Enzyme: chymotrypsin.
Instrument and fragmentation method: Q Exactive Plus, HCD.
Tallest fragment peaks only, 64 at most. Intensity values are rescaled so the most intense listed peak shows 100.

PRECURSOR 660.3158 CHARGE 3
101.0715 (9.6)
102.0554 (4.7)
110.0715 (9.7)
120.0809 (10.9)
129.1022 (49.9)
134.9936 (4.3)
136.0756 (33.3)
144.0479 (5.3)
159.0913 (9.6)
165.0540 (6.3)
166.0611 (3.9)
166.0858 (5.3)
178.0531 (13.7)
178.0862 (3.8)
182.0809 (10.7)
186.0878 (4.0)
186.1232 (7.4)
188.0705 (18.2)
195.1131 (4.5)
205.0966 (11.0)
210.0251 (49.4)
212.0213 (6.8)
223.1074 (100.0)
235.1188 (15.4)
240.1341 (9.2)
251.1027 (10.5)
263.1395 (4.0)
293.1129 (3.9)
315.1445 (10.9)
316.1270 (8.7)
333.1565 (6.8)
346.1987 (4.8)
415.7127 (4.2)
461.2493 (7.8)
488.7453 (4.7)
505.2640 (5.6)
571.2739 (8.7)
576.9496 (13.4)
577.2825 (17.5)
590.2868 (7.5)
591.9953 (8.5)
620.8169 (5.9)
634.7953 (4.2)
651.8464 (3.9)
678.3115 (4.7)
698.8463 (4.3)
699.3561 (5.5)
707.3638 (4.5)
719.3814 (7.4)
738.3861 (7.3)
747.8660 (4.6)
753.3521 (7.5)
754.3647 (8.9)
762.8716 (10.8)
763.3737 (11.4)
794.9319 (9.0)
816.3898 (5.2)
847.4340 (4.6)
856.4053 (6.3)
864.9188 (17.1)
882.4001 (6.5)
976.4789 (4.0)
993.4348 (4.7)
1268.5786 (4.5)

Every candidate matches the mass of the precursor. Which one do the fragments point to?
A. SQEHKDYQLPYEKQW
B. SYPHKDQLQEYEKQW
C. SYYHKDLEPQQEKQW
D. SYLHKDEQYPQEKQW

Pick B, SYPHKDQLQEYEKQW. Match counts for b and y ions: 5 for A, 11 for B, 6 for C and 6 for D.

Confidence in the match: firm
Explained peaks: 205.0966 -> y1 | 333.1565 -> y2 | 461.2493 -> y3 | 590.2868 -> y4 | 753.3521 -> y5 | 882.4001 -> y6 | 747.8660 -> y11^2 | 816.3898 -> y12^2 | 864.9188 -> y13^2 | 576.9496 -> y13^3 | 251.1027 -> b2 | 856.4053 -> b7 | 315.1445 -> y2-18 | 316.1270 -> y2-17 | 993.4348 -> y7-17 | 223.1074 -> a2 | 719.3814 -> PHKDQL internal | 101.0715 -> Imm-Q | 102.0554 -> Imm-E | 110.0715 -> Imm-H | 136.0756 -> Imm-Y | 159.0913 -> Imm-W | 577.2825 -> y13^3 13C